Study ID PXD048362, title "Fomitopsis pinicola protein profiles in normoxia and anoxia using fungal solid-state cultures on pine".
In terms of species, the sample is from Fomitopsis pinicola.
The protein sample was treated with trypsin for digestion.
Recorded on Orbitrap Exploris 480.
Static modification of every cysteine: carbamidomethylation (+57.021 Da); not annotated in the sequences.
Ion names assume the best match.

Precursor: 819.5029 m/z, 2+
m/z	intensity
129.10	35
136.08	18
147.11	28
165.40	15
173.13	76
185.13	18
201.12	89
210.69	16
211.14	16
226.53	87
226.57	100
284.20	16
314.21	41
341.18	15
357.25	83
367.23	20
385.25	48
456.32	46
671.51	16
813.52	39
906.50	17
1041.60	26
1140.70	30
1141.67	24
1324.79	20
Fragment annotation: 147.11 y1+ | 357.25 y3+ | 456.32 y4+ | 813.52 y7+ | 1041.60 y9+ | 1324.79 y12+ | 201.12 b2+ | 314.21 b3+ | 385.25 b4+ | 129.10 y1-H2O+ | 367.23 b4-H2O+ | 173.13 a2+ | 185.13 internal LA | 211.14 internal PL | 284.20 internal VLA
Peptide candidates:
1. TVLALVNNPFIVPLK, near certain, 99%
Formula: C79H132N18O19
Theoretical neutral mass: 1636.9916 Da
Error: -0.2 ppm
Share of listed intensity explained: 64%
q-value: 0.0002
Measured neutral mass: 1636.991 Da